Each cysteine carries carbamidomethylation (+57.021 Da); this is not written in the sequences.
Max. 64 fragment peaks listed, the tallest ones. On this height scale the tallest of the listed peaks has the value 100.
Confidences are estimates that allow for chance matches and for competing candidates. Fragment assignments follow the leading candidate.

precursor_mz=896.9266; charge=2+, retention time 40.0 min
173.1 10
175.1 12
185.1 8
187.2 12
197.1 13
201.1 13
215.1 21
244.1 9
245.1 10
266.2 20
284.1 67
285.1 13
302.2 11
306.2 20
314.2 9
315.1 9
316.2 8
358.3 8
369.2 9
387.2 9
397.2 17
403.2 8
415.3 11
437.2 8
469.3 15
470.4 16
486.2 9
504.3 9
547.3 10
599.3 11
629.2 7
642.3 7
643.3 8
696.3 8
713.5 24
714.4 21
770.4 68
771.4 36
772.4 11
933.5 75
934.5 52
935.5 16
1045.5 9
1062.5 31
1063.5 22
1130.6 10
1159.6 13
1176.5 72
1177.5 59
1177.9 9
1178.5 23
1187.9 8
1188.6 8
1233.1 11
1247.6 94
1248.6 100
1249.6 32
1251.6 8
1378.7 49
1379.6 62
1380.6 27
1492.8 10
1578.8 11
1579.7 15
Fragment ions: 175.1 y1; 187.2 a2; 197.1 b2-H2O; 215.1 b2; 284.1 b3-H2O; 302.2 b3; 306.2 y2; 387.2 a4; 397.2 b4-H2O; 415.3 b4; 469.3 y3; 599.3 b6-H2O or y4-NH3; 696.3 y5-NH3; 713.5 y5; 770.4 y6; 771.4 y6+i; 933.5 y7; 934.5 y7+i; 1045.5 y8-NH3; 1062.5 y8; 1159.6 b11-H2O or y9-NH3; 1176.5 y9; 1177.5 y9+i; 1247.6 y10; 1378.7 y11; 1578.8 y13
What it could be:
- LTSLMANEYGPFYMR 0.99
Mass error: +3.5 ppm; Backbone bonds with an ion: 12 of 14; Residues the ladder does not order: L1-T2, P11-F12

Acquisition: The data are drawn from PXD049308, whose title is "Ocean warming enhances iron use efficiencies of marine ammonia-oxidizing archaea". This one is from Nitrosopumilus maritimus SCM1. Sample details: strain: SCM1; material: whole cells; medium: trace metal clean medium with 1 mM ammonia. Digestion enzyme: trypsin. The mass spectrometer was Orbitrap Fusion. Low-resolution MS/MS; allow 0.5 m/z on fragment masses.